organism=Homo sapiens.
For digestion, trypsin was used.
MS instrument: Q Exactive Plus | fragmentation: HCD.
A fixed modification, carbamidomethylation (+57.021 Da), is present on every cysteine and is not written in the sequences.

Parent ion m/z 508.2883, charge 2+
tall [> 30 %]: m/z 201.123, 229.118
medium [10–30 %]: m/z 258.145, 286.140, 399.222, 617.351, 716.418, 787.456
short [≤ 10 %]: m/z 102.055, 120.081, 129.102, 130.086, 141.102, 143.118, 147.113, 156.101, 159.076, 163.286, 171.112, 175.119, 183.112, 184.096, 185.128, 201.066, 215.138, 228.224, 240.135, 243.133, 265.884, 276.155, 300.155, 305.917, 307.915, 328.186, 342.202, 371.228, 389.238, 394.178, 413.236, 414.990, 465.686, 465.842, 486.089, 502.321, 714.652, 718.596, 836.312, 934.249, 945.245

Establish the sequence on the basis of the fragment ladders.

Charge 2+ and m/z 508.2883 put the neutral mass of the precursor at 1014.562 Da.

y series, reading in from the C-terminus, initial value water plus a proton (19.018):
y1 147.113: +128.095 = K
y2 276.155: +129.042 = E
y3 389.238: +113.083 = L/I
y4 502.321: +113.083 = L/I
y5 617.351: +115.030 = D
y6 716.418: +99.067 = V
y7 787.456: +71.038 = A
Last y -> MH+ (whole peptide): 228.11 = perhaps D + L/I, or E + V (order unknown)

The b ladder begins at 1.007 (a proton) and is read from the N-terminus:
b2 229.118: +228.111 = perhaps D + L/I, or E + V, or M + P (order unknown)
b3 300.155: +71.037 = A
b4 399.222: +99.067 = V

From these steps alone: (228.111 Da)AVDLLEK. L = Leu or Ile.

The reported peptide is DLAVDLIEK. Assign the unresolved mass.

228.111 = DL (calculated 228.111)
Total: 1014.560 Da calculated, 1014.562 Da from the precursor.

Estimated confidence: confident
Assignments: {"a2+": 201.123, "b2+": 229.118, "y7+": 787.456, "b4+": 399.222, "AVD internal": 286.140, "y5+": 617.351, "y6+": 716.418, "y2-H2O+": 258.145, "y2+": 276.155, "y4+": 502.321, "y1-H2O+": 129.102, "y1+": 147.113, "b3+": 300.155, "y3+": 389.238, "VDL internal": 328.186, "y3-H2O+": 371.228, "AV-CO internal": 143.118, "IE internal": 243.133, "E immonium": 102.055, "AV internal": 171.112, "DLI internal": 342.202, "y1-NH3+": 130.086, "IE-CO internal": 215.138, "LA internal": 185.128}